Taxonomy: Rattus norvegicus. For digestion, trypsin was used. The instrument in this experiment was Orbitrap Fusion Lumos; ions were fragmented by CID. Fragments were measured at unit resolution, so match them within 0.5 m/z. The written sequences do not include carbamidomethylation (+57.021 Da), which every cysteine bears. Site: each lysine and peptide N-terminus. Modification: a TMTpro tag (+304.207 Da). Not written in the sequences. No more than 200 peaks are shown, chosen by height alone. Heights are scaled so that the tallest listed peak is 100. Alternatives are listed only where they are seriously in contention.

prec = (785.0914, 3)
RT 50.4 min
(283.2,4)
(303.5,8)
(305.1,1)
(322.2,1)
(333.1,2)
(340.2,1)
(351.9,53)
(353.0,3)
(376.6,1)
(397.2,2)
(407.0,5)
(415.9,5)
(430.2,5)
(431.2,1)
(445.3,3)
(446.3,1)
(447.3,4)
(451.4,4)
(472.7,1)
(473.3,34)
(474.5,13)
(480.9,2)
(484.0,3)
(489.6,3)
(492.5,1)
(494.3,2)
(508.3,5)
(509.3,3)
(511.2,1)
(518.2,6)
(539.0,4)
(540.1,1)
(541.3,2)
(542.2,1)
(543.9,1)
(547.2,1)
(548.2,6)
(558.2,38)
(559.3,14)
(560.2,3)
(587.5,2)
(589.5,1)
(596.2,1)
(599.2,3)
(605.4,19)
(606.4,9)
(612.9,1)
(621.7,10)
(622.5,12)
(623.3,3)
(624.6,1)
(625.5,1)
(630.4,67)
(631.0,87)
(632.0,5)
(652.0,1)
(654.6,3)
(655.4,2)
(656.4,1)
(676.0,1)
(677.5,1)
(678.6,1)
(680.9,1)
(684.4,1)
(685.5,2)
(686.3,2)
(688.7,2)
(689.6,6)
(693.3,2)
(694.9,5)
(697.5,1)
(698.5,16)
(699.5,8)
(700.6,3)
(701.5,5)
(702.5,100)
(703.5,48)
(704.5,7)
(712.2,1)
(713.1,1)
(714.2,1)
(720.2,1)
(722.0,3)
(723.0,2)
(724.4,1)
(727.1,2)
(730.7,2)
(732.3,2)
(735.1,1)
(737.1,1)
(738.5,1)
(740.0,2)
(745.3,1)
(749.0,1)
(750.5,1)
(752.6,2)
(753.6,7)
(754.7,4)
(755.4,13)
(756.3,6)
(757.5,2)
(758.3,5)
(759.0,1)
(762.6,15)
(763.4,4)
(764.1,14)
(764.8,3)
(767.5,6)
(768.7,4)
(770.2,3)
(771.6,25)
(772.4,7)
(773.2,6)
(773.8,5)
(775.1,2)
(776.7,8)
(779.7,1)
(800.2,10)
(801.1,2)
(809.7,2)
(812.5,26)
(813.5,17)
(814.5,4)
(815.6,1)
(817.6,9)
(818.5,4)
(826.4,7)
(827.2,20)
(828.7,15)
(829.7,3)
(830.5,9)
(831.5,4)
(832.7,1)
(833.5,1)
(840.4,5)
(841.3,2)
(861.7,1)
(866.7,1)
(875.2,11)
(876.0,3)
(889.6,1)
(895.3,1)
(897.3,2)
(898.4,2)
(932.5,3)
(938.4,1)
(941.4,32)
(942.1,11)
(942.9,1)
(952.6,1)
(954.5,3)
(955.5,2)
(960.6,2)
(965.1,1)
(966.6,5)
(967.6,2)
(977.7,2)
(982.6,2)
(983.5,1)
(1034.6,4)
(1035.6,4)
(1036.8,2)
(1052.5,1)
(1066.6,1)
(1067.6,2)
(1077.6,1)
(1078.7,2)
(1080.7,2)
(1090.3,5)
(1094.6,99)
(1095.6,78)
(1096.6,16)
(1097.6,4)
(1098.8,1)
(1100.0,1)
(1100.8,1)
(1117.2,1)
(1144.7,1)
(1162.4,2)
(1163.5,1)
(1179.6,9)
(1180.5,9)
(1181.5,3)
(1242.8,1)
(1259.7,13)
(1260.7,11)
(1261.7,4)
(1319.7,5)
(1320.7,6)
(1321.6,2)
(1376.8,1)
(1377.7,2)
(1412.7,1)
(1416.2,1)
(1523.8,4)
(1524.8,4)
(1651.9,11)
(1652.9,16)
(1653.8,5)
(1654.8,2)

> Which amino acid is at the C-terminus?
It is lysine (K).

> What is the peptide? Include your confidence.
PAPQGGPGQPQGM(ox)QPPGK
Estimated probability: 99%

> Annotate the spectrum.
y4 = 702.5, b9 = 1094.6, b9 isotope = 1095.6, y9^2+ = 630.4, y4^2+ = 351.9, y4 isotope = 703.5, b2 = 473.3, y16^2+ = 941.4, b6 = 812.5, y12^2+ = 771.6, y3 = 605.4, b4 = 698.5, b13^2+ = 762.6, y14^2+ = 828.7, b2 isotope = 474.5, y9 = 1259.7, b5 = 755.4, b15^2+ = 875.2, b14 = 1651.9, y9 isotope = 1260.7, y13^2+ = 800.2, y5 = 830.5, y3 isotope = 606.4, b14-H2O^2+ = 817.6, y3^2+ = 303.5, b4 isotope = 699.5, b14^2+ = 826.4, b5 isotope = 756.3, b8 = 966.6, y2 = 508.3, b11 = 1319.7, y7 = 1034.6, y12-NH3 = 1524.8, y5 isotope = 831.5, y1 = 451.4, b13 = 1523.8, a2 = 445.3, b8 isotope = 967.6

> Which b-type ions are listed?
b2, b4, b5, b6, b8, b9, b11, b13, b14 and b15.